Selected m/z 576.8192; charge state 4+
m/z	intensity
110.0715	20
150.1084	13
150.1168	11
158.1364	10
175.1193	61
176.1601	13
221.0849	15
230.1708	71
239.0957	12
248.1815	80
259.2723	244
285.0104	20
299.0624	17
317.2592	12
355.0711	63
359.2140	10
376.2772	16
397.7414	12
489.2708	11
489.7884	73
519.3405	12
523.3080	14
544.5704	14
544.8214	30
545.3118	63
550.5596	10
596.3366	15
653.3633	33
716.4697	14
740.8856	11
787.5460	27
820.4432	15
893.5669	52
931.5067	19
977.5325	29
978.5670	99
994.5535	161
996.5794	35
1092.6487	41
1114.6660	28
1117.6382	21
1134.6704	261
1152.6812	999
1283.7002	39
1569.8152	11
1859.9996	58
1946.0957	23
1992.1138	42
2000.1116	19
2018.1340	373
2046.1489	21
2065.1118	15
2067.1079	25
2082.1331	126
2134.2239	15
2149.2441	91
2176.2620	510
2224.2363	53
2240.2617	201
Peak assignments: intact tag at 230.1708, b1 at 359.2140, y1 at 376.2772, b2 at 716.4697, y3 at 893.5669
Interpretation: [TMT6plex]-EK[TMT6plex]TGAGM[Oxidation]M[Oxidation]DC[Carbamidomethyl]K[TMT6plex]K[TMT6plex], 90%
Molecular formula: C85[13C]16H174N20[15N]4O29S3; Monoisotopic mass: 2303.2459 Da; Precursor mass error: +0.8 ppm; Explained intensity: 4%; Cleavages seen: 4 of 11; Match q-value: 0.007; Residues the ladder does not order: T3-D9, C10-K11

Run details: The material is from Bacillus subtilis PY79. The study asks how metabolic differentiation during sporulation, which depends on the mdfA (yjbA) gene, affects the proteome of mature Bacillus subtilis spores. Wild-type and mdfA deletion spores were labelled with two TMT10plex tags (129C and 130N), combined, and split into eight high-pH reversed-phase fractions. Recorded for this sample: strain: PY79; material: mature spores; extract: high pH reversed-phase peptide fraction; fraction: 6. Protease for the digest: trypsin. The instrument was Orbitrap Fusion.